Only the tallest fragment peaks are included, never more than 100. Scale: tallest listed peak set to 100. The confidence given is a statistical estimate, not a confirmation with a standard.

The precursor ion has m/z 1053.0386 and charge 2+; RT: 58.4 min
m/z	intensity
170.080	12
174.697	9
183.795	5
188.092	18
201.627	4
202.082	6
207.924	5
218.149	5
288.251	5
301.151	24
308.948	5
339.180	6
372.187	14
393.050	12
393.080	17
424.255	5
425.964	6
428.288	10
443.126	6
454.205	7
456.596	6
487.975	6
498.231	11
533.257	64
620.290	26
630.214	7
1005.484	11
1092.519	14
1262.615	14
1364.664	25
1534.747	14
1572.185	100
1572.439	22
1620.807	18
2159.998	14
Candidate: NSVALSGITGLSGGSALSPSSDK (confidence 90%)
Modifications: none
Elemental formula: C87H149N25O35
Theoretical neutral mass: 2104.0648 Da
Precursor mass error: -1.0 ppm
Intensity explained: 36%
Observed mass: 2104.063 Da
Fragment assignments: b2 = 202.082; b3 = 301.151; b4 = 372.187; y5 = 533.257; y6 = 620.290; y11 = 1005.484; y12 = 1092.519; y14 = 1262.615; y18 = 1620.807

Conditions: The sample derives from Schistosoma mansoni. Sample details: material: esophageal fragment of adult worm; time: adult, 45 days after mouse infection. Cleavage enzyme: trypsin. Mass spectrometer: Q Exactive HF.